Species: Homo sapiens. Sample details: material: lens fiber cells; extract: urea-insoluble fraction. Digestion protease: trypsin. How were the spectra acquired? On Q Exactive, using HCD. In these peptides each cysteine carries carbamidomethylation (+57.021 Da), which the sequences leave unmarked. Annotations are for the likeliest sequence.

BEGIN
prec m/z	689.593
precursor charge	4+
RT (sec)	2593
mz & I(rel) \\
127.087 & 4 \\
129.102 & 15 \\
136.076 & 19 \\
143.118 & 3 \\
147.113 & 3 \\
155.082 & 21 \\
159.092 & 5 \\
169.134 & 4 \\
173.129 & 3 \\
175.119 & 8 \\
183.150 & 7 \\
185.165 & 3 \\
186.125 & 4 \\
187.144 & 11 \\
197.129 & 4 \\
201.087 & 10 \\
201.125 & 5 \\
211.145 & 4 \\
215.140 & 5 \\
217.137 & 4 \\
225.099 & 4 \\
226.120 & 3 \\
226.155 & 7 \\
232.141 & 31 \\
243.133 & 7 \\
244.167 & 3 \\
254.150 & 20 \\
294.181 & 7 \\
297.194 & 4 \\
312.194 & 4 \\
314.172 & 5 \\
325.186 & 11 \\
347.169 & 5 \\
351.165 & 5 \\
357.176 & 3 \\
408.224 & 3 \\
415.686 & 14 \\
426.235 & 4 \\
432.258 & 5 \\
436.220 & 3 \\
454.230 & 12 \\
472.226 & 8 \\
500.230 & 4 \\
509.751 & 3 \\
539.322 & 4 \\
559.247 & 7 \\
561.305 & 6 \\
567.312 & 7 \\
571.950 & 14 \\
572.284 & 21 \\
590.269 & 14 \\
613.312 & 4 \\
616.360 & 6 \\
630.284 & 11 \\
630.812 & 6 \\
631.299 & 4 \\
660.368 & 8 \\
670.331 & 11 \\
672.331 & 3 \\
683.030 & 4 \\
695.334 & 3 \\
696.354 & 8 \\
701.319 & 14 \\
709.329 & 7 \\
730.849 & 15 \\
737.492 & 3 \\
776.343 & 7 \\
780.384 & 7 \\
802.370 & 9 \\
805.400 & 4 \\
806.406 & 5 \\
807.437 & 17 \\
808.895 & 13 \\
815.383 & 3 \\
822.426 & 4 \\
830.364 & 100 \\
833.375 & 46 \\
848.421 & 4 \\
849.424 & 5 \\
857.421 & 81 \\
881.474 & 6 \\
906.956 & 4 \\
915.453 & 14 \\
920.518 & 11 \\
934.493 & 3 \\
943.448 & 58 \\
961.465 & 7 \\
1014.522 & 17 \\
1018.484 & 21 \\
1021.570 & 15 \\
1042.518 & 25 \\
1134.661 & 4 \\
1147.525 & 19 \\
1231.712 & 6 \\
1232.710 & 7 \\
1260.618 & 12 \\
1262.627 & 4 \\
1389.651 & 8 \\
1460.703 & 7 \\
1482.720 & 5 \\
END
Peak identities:
175.119 y1 +R
232.141 y2 +G
347.169 y3 +D
590.269 y5 +GW
776.343 y6 +W
833.375 y7 +G
961.465 y8 +K
1018.484 y9 +G
509.751 y9++
1147.525 y10 +E
1260.618 y11 +L
630.812 y11++
1389.651 y12 +E
695.334 y12++
1460.703 y13 +A
730.849 y13++
780.384 y14++ +V
808.895 y15++ +G
857.421 y16++ +P
571.950 y16+++
906.956 y17++ +V
559.247 b5
630.284 b6 +A
701.319 b7 +A
351.165 b7++
830.364 b8 +E
415.686 b8++
943.448 b9 +L
472.226 b9++
1042.518 b10 +V
848.421 y16-H2O++
802.370 a8
915.453 a9
1014.522 a10
127.087 internal PG-CO
155.082 internal PG
169.134 internal VP-CO
186.125 internal GK
197.129 internal VP
201.087 internal EA
215.140 internal EL-CO
243.133 internal EL
254.150 internal VPG
314.172 internal AEL
325.186 internal PGVA
357.176 internal GVAE
454.230 internal PGVAE
567.312 internal PGVAEL
159.092 immonium W
572.284 y16+++ isotope
Putative IDs:
* GRDTEAAELVPGVAELEGKGWGWDGR: firm
PTMs: none
Calculated monoisotopic mass: 2754.3362 Da
Share of listed intensity explained: 72%
Bond coverage: 20 of 25
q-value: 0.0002
Taxon: Homo sapiens
Observed mass: 2754.343 Da
Order taken from the database: G1-E5, G22-W23